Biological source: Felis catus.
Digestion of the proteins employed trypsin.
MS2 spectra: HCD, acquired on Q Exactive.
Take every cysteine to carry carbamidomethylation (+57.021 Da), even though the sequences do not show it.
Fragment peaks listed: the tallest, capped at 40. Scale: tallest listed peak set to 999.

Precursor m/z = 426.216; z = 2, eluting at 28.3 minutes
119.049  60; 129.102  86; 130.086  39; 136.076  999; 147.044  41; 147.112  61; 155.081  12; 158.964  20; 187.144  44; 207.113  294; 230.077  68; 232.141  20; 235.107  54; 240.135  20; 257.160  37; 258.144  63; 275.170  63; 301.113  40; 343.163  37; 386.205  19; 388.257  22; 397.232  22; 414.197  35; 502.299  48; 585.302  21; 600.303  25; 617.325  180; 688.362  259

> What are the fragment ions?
[(147.112, "y1 +K"), (275.170, "y2 +Q"), (388.257, "y3 +L"), (502.299, "y4 +N"), (617.325, "y5 +D"), (688.362, "y6 +A"), (235.107, "b2 +YA"), (129.102, "y1-H2O"), (130.086, "y1-NH3"), (257.160, "y2-H2O"), (258.144, "y2-NH3"), (600.303, "y5-NH3"), (207.113, "a2"), (230.077, "DN internal"), (301.113, "ADN internal"), (343.163, "DNL internal"), (414.197, "ADNL internal"), (136.076, "immonium Y")]

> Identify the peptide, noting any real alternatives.
1) YADNLQK (prob. 99%)

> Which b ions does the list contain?
b2.

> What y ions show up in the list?
y1, y2, y3, y4, y5 and y6.

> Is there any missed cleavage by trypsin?
Zero missed sites.